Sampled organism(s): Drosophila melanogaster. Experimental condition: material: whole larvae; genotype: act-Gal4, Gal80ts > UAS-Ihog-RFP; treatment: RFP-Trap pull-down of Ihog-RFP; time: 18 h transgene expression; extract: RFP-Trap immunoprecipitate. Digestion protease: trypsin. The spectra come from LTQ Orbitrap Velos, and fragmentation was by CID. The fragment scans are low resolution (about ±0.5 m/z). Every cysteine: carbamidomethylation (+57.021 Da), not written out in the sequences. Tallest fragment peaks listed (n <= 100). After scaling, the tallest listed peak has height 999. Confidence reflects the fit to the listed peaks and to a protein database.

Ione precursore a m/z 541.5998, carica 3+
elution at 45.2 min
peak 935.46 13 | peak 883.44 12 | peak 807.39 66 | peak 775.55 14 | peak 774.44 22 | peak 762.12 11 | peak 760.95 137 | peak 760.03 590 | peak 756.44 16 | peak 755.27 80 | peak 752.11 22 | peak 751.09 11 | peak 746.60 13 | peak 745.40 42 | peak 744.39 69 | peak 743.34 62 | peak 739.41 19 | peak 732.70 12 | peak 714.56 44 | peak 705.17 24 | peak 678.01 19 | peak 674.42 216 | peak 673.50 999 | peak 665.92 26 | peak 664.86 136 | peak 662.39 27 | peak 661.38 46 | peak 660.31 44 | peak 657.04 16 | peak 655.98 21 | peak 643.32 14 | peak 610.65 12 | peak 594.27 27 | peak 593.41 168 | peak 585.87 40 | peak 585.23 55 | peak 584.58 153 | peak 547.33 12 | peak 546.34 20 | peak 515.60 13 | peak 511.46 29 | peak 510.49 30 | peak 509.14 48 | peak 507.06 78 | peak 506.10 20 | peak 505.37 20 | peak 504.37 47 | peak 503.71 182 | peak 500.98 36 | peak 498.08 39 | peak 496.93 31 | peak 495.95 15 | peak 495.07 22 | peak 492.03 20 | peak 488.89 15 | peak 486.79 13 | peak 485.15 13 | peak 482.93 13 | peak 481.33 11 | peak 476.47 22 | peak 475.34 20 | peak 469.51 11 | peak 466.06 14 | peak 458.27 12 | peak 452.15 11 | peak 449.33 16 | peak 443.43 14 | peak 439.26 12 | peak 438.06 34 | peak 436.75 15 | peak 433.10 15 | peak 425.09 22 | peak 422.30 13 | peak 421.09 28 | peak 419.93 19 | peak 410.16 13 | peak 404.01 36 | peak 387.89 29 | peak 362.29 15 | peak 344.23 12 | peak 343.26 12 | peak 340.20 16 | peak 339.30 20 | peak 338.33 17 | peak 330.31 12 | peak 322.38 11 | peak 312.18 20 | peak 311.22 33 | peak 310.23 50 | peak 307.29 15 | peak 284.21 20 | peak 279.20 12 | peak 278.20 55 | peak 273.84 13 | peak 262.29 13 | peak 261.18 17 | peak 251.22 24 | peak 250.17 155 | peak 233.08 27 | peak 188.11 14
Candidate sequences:
1) NYCQGPEIDAISKK - 0.99
Modified residues: only the fixed ones; Molecular formula: C69H111N19O24S; Precursor mass error: +0.3 ppm; Explained intensity: 40%; Bond coverage: 6 of 13; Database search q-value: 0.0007; Neutral mass: 1621.778 Da
Peak assignments:
a(2) 250.17
b(2) 278.20
y(7)++ 387.89
b(3)-NH3 421.09
b(3) 438.06
y(9)++ 500.98
y(13)+++ 503.71
y(11)-H2O++ 584.58
y(11)++ 593.41
y(6) 661.38
y(12)++ 673.50
y(13)++ 755.27
y(7) 774.44
y(7) M+1 775.55